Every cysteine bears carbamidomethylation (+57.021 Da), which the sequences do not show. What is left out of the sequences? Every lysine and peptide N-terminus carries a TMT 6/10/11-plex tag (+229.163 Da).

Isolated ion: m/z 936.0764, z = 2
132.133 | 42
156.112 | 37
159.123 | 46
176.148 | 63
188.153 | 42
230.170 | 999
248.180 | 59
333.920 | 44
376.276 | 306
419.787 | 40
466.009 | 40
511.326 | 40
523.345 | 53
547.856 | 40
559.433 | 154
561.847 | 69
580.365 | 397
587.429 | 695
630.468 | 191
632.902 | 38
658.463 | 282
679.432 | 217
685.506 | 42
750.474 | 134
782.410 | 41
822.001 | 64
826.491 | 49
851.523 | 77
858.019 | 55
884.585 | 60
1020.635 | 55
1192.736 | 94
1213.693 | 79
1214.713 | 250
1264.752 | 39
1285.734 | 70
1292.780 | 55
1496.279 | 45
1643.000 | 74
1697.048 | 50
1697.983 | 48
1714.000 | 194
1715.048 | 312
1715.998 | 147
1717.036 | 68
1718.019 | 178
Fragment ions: {"376.276": "y1", "523.345": "y2", "580.365": "y3", "679.432": "y4", "750.474": "y5", "851.523": "y6", "1213.693": "y9", "587.429": "b1", "658.463": "b2", "1020.635": "b5", "1192.736": "b7", "559.433": "a1", "630.468": "a2", "230.170": "tag ion"}
Suggested sequence: KAPQHTAVGFK [near certain]
Modifications: only the fixed ones; Calculated mass: 1870.1397 Da; Precursor mass error: -0.8 ppm; Backbone bonds with an ion: 8 of 10; Measured neutral mass: 1870.138 Da

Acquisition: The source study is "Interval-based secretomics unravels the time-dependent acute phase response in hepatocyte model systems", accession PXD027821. Species sampled: Homo sapiens. Conditions of this sample: material: secretome (cell culture supernatant). The digest was prepared with trypsin. The instrument in this experiment was Q Exactive.